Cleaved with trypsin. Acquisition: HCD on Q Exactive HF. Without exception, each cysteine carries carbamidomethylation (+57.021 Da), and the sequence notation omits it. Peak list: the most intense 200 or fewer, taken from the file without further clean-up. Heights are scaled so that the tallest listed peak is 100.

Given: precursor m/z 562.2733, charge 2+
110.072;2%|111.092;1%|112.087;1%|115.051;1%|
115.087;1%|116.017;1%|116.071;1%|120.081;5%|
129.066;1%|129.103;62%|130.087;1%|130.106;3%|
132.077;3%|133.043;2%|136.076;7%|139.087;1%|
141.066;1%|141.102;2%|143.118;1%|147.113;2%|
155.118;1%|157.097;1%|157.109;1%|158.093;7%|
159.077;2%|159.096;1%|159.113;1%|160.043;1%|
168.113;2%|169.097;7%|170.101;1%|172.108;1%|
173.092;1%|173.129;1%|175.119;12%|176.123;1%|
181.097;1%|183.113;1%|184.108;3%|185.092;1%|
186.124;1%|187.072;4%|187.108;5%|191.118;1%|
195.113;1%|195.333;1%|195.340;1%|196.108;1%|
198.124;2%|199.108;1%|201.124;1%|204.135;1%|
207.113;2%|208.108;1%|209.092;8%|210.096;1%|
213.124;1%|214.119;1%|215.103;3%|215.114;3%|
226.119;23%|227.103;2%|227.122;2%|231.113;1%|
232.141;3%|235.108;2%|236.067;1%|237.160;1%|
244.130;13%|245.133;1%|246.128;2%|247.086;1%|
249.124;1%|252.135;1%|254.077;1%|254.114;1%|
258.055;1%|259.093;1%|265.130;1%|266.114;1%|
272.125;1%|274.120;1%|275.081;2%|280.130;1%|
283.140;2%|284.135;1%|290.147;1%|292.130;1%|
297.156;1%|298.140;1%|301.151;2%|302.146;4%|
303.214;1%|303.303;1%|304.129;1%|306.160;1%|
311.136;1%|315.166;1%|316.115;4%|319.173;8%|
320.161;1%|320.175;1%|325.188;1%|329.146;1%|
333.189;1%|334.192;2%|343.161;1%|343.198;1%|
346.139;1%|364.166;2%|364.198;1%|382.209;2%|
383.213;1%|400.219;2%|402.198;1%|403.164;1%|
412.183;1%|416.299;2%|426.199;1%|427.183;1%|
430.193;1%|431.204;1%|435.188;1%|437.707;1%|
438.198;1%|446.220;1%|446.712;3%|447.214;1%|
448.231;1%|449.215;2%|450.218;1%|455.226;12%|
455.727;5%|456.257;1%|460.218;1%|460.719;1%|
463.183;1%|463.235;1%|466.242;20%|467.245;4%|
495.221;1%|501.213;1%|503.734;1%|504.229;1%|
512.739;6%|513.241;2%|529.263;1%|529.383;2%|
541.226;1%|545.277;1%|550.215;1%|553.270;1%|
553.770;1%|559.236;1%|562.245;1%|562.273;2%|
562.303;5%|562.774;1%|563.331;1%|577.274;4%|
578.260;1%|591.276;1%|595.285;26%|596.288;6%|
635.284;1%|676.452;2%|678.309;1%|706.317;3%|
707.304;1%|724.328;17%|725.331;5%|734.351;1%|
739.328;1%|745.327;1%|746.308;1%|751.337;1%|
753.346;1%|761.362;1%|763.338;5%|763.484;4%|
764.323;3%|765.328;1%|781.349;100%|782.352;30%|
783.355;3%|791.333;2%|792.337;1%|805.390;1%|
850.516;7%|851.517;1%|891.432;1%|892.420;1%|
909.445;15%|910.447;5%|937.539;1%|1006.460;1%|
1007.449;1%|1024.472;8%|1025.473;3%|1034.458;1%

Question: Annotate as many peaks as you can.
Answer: imm(R-NH3) at 112.087, imm(F) at 120.081, y1-H2O at 157.109, y1-NH3 at 158.093, GE-CO internal at 159.077, y1-NH3 isotope at 159.096, y1 at 175.119, y1 isotope at 176.123, KG internal at 186.124, GE internal at 187.072, a2 at 187.108, FS-CO internal at 207.113, b2 at 215.103, y2-NH3 at 215.114, y2 at 232.141, FS internal at 235.108, DK internal at 244.130, DK internal isotope at 245.133, EE internal at 259.093, FSG-H2O internal at 274.120, FSG internal at 292.130, KGE-H2O internal at 297.156, DKG internal at 301.151, y3-NH3 at 302.146, KGE internal at 315.166, GEE internal at 316.115, y3 at 319.173, y3 isotope at 320.175, b3-H2O at 325.188, b3 at 343.198, b4-H2O at 382.209, b4-H2O isotope at 383.213, b4 at 400.219, DKGE internal at 430.193, b8-NH3²⁺ at 438.198, y8-H2O²⁺ at 446.220, b8²⁺ at 446.712, b8²⁺ isotope at 447.214, y4-H2O at 448.231, y4-NH3 at 449.215, y4-NH3 isotope at 450.218, y8²⁺ at 455.226, y8²⁺ isotope at 455.727, GEEF internal at 463.183, y4 at 466.242, y4 isotope at 467.245, y9-H2O²⁺ at 503.734, y9-NH3²⁺ at 504.229, y9²⁺ at 512.739, y9²⁺ isotope at 513.241, b5 at 529.263, p-H2O²⁺ at 553.270, p-H2O²⁺ isotope at 553.770, p²⁺ at 562.273, p²⁺ isotope at 562.774, y5-H2O at 577.274, y5-NH3 at 578.260, y5 at 595.285, y5 isotope at 596.288, y6-H2O at 706.317, y6-NH3 at 707.304, y6 at 724.328, y6 isotope at 725.331, y7-H2O at 763.338, y7-NH3 at 764.323, y7-NH3 isotope at 765.328, y7 at 781.349, y7 isotope at 782.352, y7 2nd isotope at 783.355, y8-H2O at 891.432, y8 at 909.445, y8 isotope at 910.447, y9-H2O at 1006.460, y9-NH3 at 1007.449, y9 at 1024.472, y9 isotope at 1025.473

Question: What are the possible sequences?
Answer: VDKGEEFSGR
Confidence: confident

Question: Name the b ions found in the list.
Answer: b2, b3, b4, b5 and b8.

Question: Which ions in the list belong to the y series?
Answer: y1, y2, y3, y4, y5, y6, y7, y8 and y9.